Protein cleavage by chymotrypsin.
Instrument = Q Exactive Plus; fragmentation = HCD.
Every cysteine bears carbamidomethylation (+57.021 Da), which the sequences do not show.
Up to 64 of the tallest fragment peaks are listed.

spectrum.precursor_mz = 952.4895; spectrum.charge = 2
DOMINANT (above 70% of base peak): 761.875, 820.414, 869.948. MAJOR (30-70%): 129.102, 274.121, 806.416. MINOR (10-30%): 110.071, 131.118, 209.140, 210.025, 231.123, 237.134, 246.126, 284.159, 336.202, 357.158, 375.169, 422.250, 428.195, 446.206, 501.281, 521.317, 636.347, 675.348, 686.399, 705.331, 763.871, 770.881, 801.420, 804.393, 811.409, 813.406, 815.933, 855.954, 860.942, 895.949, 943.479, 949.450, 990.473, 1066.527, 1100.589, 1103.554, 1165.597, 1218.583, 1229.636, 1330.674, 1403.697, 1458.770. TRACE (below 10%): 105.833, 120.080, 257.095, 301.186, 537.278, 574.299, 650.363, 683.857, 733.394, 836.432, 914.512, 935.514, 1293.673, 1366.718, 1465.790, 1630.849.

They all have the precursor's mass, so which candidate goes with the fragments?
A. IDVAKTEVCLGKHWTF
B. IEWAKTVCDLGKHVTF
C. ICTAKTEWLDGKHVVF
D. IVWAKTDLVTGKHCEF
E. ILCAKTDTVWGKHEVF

C, that is, ICTAKTEWLDGKHVVF. Matched b and y ions by option: 3 for A, 2 for B, 24 for C, 2 for D and 3 for E.

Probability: 99%
Labelled peaks: 110.071 is H immonium | 120.080 is F immonium | 209.140 is int. HV-CO | 237.134 is int. HV | 246.126 is a_2 | 274.121 is b_2 | 301.186 is int. TAK | 336.202 is int. HVV | 357.158 is b_3-H2O | 375.169 is b_3 | 422.250 is int. GKHV | 428.195 is b_4-H2O | 446.206 is b_4 | 501.281 is y_4 | 574.299 is b_5 | 675.348 is b_6 | 686.399 is y_6 | 761.875 is b_13-H2O 2+ | 770.881 is b_13 2+ | 801.420 is y_7 | 804.393 is b_7 | 811.409 is b_14-H2O 2+ | 815.933 is y_14 2+ | 820.414 is b_14 2+ | 860.942 is b_15-H2O 2+ | 869.948 is b_15 2+ | 895.949 is y_15 2+ | 914.512 is y_8 | 943.479 is p-H2O 2+ | 990.473 is b_8 | 1100.589 is y_9 | 1103.554 is b_9 | 1218.583 is b_10 | 1229.636 is y_10 | 1330.674 is y_11 | 1403.697 is b_12 | 1458.770 is y_12 | 1630.849 is y_14